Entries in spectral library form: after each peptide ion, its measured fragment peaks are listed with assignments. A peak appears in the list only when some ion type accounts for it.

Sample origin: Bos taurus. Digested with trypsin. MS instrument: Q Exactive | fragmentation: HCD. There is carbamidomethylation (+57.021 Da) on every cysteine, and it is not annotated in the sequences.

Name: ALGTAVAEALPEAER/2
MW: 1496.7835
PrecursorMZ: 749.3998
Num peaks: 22
157.133 11 a2
175.119 20 y1
185.128 9 b2
212.103 9 internal GTA-H2O
230.114 5 internal GTA
242.151 7 b3
325.187 11 b4-H2O
343.200 6 b4
396.223 15 b5-H2O
414.237 11 b5
495.291 17 b6-H2O
513.303 5 b6
601.294 55 y5
695.370 6 b8-H2O
714.380 27 y6
766.401 5 b9-H2O
785.415 33 y7
914.460 44 y8
985.494 100 y9
1084.562 46 y10
1155.607 19 y11
1313.680 12 y13
Posterior probability: 0.99

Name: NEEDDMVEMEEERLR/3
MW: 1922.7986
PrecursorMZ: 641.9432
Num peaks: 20
175.119 10 y1
216.098 32 a2
226.082 19 b2-H2O
227.067 5 b2-NH3
244.093 22 b2
373.135 7 b3
444.304 5 y3
471.133 5 b4-NH3
481.740 16 y7 2+
537.253 7 y8-H2O 2+
546.263 31 y8 2+
595.796 36 y9 2+
661.317 49 y10 2+
718.828 38 y11 2+
767.333 6 y12-H2O 2+
776.343 71 y12 2+
831.861 36 y13-H2O 2+
840.864 100 y13 2+
905.383 12 y14 2+
1074.494 7 y8-NH3
Posterior probability: 0.99